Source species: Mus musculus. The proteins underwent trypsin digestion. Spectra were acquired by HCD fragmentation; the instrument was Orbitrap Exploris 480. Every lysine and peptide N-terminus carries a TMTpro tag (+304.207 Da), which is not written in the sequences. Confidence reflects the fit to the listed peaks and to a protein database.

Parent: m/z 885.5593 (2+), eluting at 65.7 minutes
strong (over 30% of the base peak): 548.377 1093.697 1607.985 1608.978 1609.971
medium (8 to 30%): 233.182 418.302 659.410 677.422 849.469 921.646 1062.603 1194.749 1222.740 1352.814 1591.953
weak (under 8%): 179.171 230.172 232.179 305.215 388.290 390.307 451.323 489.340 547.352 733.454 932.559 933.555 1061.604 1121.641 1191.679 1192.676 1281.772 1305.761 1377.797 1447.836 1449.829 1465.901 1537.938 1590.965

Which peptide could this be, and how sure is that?
LAKGDEPK 0.99

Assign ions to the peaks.
intact tag 305.22
a1 390.31
b1 418.30
y1 451.32
b2 489.34
b5(2+) 547.35
y2 548.38
y3-18 659.41
y3 677.42
y5 849.47
b3 921.65
b5 1093.70
a6 1194.75
b6 1222.74
y6 1281.77
y7 1352.81

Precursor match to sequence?
Theory gives m/z 885.5507; the error is then +9.7 ppm.